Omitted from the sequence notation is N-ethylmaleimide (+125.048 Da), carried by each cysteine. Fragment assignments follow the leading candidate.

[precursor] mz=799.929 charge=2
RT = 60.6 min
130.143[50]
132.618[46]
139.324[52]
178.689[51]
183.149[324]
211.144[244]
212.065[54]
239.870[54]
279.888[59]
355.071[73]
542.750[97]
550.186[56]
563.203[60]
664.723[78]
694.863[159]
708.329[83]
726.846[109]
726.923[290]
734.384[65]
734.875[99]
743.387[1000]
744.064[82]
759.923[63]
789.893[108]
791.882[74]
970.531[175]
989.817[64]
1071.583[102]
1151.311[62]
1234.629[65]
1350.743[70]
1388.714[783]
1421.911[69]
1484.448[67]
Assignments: 970.53 (y9), 1071.58 (y10 +T), 1234.63 (y11 +Y), 1388.71 (y13 +PG), 694.86 (y13++), 743.39 (y14++ +P), 211.14 (b2 +LP), 734.38 (y14-H2O++), 734.88 (y14-NH3++), 183.15 (a2)
Peptide matches:
- LPPGYTPNATTNKPK, probability 90%
Chemical formula: C72H115N19O22 | Theoretical neutral mass: 1597.8464 Da | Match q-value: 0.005 | Protein match: Nuclear pore complex protein Nup154 (Nup154, Q9V463) | Taxon: Drosophila melanogaster | Neutral mass: 1597.843 Da

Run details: The sample analysed here came from Drosophila melanogaster. Sample details: strain: S2R+; material: cells; genotype: control knockdown (lacZ dsRNA). The protein sample was treated with trypsin for digestion. Fragmentation: HCD; instrument: Q Exactive Plus.